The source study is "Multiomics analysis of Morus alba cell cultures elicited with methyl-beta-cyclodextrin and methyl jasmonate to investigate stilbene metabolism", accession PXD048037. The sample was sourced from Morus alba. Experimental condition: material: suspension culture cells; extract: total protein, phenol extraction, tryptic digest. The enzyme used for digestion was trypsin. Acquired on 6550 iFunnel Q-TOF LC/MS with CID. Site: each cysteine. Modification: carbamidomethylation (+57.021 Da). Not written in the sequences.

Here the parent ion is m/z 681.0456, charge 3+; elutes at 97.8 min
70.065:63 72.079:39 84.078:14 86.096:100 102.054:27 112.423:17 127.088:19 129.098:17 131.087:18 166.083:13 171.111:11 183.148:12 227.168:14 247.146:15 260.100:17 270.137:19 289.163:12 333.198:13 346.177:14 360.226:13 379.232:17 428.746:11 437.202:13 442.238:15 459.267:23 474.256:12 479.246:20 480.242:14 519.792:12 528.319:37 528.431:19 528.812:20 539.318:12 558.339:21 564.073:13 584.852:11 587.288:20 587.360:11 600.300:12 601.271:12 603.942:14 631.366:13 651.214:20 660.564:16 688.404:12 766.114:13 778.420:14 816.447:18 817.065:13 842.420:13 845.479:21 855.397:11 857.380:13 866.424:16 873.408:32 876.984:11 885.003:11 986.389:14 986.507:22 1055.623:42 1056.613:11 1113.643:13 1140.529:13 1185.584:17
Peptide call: ICEAIDK(+43.01)IPLSSLVIGNR
Estimated confidence: low, 40%
Neutral mass: 2040.115 Da
Labelled peaks: 70.065 (imm P), 72.079 (imm V), 86.096 (imm L/I), 102.054 (imm E), 171.111 (internal-IG), 289.163 (y2), 346.177 (y3), 442.238 (y4-NH3), 459.267 (y4), 519.792 (y10-NH3^2), 528.319 (y10^2), 558.339 (y5), 584.852 (y11^2), 587.288 (b5), 845.479 (y8), 855.397 (b7-H2O), 873.408 (b7), 876.984 (b16^2), 986.507 (b8), 1055.623 (y10)